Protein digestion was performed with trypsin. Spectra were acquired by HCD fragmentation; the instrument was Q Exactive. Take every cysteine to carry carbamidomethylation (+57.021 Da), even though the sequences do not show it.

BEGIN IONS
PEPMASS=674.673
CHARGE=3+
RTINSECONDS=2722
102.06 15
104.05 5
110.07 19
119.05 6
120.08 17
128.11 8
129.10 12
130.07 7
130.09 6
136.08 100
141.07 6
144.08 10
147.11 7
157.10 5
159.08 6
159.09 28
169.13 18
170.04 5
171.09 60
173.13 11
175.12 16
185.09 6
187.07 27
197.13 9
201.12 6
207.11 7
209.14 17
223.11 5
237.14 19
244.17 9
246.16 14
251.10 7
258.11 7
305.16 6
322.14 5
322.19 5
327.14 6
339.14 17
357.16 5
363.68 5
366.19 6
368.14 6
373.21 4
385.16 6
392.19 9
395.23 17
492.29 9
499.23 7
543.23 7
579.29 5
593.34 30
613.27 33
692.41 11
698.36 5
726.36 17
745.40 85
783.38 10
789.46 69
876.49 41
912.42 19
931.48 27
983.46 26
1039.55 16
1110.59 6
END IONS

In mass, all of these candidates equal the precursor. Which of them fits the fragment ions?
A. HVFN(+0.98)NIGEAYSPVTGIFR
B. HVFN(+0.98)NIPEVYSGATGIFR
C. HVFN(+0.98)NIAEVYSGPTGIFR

Candidate A.

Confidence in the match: 90%
Lower-ranked matches: HVFNN(+0.98)IGEAYSPVTGIFR - 5%
Assigned peaks (top candidate): 102.06 immonium E; 110.07 immonium H; 120.08 immonium F; 136.08 immonium Y; 141.07 int. TG-H2O; 157.10 int. SP-CO; 159.08 int. TG; 169.13 int. PV-CO; 173.13 int. VT-CO; 175.12 y1; 185.09 int. SP; 187.07 int. GE; 197.13 int. PV; 201.12 int. VT; 209.14 a2; 223.11 int. YS-CO; 237.14 b2; 251.10 int. YS; 258.11 int. GEA; 305.16 y2-NH3; 322.14 int. AYS; 322.19 y2; 363.68 b6(2+); 366.19 b3-H2O; 392.19 b7(2+); 395.23 y7(2+); 492.29 y4; 499.23 b4; 593.34 y5; 613.27 b5; 692.41 y6; 698.36 a6; 726.36 b6; 783.38 b7; 789.46 y7; 876.49 y8; 912.42 b8; 983.46 b9; 1039.55 y9; 1110.59 y10